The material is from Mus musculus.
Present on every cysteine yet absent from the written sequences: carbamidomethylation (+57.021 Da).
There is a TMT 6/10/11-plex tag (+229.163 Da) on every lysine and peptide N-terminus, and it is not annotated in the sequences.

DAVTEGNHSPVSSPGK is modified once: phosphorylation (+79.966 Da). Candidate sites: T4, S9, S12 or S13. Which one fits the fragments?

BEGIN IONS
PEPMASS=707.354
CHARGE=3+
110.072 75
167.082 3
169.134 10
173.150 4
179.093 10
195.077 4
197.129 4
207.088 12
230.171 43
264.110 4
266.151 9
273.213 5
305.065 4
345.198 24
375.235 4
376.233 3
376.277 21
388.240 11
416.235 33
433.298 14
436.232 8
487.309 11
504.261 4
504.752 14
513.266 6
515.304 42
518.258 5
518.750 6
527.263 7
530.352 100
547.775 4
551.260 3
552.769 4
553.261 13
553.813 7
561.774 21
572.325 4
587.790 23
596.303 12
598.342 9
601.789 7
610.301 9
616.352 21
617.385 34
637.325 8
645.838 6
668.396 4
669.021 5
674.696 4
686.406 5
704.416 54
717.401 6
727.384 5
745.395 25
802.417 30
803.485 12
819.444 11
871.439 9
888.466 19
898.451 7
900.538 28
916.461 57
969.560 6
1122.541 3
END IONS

Putting the modification on S9 matches y5 at 704.416, y6 at 803.485 and y7 at 900.538; putting it on S12 does not. The fragment evidence, y4 at 617.385, y5 at 704.416 and y7 at 900.538, agrees with S9 but not with S13. Ion(s) b5 at 745.395, b6 at 802.417 and b7 at 916.461: match for S9, no match for T4. Answer: S9 (DAVTEGNHS(+79.97)PVSSPGK).

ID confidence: 0.99
Peaks accounted for: 376.28 [y1], 433.30 [y2], 530.35 [y3], 617.39 [y4], 704.42 [y5], 803.49 [y6], 900.54 [y7], 345.20 [b1], 416.24 [b2], 515.30 [b3], 616.35 [b4], 745.40 [b5], 802.42 [b6], 916.46 [b7], 527.26 [b8^2+], 686.41 [y5-H2O], 969.56 [y8-H3PO4], 553.81 [y9-H3PO4^2+], 598.34 [b4-H2O], 727.38 [b5-H2O], 898.45 [b7-H2O], 518.26 [b8-H2O^2+], 518.75 [b8-NH3^2+], 1122.54 [b9-H3PO4], 561.77 [b9-H3PO4^2+], 610.30 [b10-H3PO4^2+], 388.24 [a2], 487.31 [a3], 717.40 [a5], 888.47 [a7], 674.70 [prec-H3PO4^3+], 169.13 [int. PV-CO], 197.13 [int. PV], 305.07 [int. HS(+79.97)], 110.07 [imm. H], 230.17 [whole tag]